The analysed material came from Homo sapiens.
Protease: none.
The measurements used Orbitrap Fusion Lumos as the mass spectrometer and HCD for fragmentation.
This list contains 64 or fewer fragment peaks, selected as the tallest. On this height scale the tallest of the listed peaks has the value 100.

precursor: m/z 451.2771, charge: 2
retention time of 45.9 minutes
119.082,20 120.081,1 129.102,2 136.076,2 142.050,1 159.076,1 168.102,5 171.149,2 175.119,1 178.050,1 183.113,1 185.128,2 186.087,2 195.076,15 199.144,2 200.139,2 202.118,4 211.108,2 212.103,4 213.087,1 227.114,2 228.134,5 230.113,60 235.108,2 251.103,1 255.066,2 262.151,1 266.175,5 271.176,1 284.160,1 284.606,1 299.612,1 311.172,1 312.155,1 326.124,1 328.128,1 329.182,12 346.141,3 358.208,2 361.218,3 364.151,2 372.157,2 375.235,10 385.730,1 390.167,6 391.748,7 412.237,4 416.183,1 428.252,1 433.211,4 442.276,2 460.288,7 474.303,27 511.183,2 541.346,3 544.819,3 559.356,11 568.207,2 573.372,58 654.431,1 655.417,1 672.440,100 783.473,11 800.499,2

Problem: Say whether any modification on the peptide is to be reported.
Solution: No reportable modification.

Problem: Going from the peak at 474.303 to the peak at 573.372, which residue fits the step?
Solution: Observed 99.069, residue mass 99.068, matched to valine (V).

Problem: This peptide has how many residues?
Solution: 8 residues long.

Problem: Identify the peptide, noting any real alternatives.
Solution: TQVVVSRI (confidence 0.99)

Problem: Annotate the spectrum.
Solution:
- 375.24: y3
- 474.30: y4
- 573.37: y5
- 672.44: y6
- 800.50: y7
- 230.11: b2
- 329.18: b3
- 428.25: b4
- 385.73: b7++
- 271.18: y2-NH3
- 358.21: y3-NH3
- 654.43: y6-H2O
- 655.42: y6-NH3
- 783.47: y7-NH3
- 391.75: y7-H2O++
- 212.10: b2-H2O
- 213.09: b2-NH3
- 311.17: b3-H2O
- 312.16: b3-NH3
- 202.12: a2
- 442.28: p-H2O++
- 171.15: int. VV-CO
- 199.14: int. VV
- 200.14: int. QV-CO
- 228.13: int. QV